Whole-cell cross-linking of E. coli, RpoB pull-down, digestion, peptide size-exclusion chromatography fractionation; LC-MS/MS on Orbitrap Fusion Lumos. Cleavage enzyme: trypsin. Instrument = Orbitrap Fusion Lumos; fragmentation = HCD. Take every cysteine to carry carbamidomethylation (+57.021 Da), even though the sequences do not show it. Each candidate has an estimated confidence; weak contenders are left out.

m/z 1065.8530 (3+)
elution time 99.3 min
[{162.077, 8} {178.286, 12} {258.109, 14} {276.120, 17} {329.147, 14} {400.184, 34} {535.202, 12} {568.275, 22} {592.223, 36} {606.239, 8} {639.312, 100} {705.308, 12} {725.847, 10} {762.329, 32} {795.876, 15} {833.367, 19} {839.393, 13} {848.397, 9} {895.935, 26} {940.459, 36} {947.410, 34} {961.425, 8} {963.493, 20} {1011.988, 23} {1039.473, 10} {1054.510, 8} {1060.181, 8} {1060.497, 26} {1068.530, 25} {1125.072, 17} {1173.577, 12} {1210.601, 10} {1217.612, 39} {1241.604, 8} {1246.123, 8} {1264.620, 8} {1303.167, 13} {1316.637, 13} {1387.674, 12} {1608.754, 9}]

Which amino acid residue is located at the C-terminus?
Glutamate [E].

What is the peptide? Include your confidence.
AAGEAPAAPQVTAEDASASLAE[Methyl]LLNAGLGGSDNE[Methyl]
Assignment confidence: high, 90%

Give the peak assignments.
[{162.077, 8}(y1) {178.286, 12}(unknown) {258.109, 14}(y2-H2O) {276.120, 17}(y2) {329.147, 14}(b4) {400.184, 34}(b5) {535.202, 12}(y5) {568.275, 22}(b7) {592.223, 36}(y6) {606.239, 8}(unknown) {639.312, 100}(b8) {705.308, 12}(y7) {725.847, 10}(unknown) {762.329, 32}(y8) {795.876, 15}(unknown) {833.367, 19}(y9) {839.393, 13}(unknown) {848.397, 9}(unknown) {895.935, 26}(unknown) {940.459, 36}(unknown) {947.410, 34}(y10) {961.425, 8}(unknown) {963.493, 20}(b11) {1011.988, 23}(unknown) {1039.473, 10}(unknown) {1054.510, 8}(unknown) {1060.181, 8}(p-NH3(3+)) {1060.497, 26}(y11) {1068.530, 25}(unknown) {1125.072, 17}(unknown) {1173.577, 12}(y12) {1210.601, 10}(unknown) {1217.612, 39}(unknown) {1241.604, 8}(unknown) {1246.123, 8}(unknown) {1264.620, 8}(b14) {1303.167, 13}(unknown) {1316.637, 13}(y13) {1387.674, 12}(y14) {1608.754, 9}(b18)]

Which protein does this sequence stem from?
DNA-directed RNA polymerase subunit beta' (rpoC, P0A8T8), residues 1374 to 1407.

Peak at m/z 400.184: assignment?
m/z 400.184: b5, the first 5 residues (AAGEA), charge 1+.

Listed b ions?
b4, b5, b7, b8, b11, b14 and b18.

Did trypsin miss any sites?
No, none.